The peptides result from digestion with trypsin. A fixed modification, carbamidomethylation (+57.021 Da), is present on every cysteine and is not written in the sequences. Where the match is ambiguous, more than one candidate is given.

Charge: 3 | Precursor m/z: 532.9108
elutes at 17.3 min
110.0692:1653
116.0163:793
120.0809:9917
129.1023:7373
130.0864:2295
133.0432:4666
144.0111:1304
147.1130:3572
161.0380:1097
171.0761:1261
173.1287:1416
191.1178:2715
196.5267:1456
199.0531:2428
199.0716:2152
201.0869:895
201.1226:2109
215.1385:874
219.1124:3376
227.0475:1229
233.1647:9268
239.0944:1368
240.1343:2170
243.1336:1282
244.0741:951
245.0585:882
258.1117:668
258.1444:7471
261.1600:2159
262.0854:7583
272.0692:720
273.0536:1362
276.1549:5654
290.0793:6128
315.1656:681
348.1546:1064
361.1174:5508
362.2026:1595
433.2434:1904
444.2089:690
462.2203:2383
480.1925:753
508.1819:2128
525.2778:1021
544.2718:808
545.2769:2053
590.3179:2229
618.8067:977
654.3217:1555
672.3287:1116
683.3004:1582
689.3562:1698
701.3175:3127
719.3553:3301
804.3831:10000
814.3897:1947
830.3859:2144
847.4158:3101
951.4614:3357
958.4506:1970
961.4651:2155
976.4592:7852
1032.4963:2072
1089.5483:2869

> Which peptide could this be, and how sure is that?
CEAFIEQEKADEK
Estimated confidence: almost certain, 99%
Could also be: none

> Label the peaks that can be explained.
120.0809 = imm. F; 129.1023 = y1-H2O; 130.0864 = y1-NH3; 133.0432 = a1; 147.1130 = y1; 191.1178 = internal AF-CO; 201.0869 = internal EA; 215.1385 = internal IE-CO; 219.1124 = internal AF; 233.1647 = internal FI-CO; 243.1336 = internal IE; 258.1444 = y2-H2O; 261.1600 = internal FI; 262.0854 = a2; 272.0692 = b2-H2O; 276.1549 = y2; 290.0793 = b2; 315.1656 = internal KAD; 348.1546 = internal EAF; 361.1174 = b3; 444.2089 = y4-H2O; 462.2203 = y4; 480.1925 = a4; 508.1819 = b4; 545.2769 = y9^2+; 590.3179 = y5; 618.8067 = y10^2+; 654.3217 = y11^2+; 719.3553 = y6; 830.3859 = y7-NH3; 847.4158 = y7; 958.4506 = y8-H2O; 976.4592 = y8; 1089.5483 = y9

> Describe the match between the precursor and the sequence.
By calculation the m/z is 532.9119, which means an error of -2.0 ppm.

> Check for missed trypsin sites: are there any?
1 altogether: after K9.

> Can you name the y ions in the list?
y1, y2, y4, y5, y6, y7, y8, y9, y10 and y11.

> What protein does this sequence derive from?
K Homology domain-containing protein (SMACR_06322, A0A8S9A2Y0), residues 690 to 702.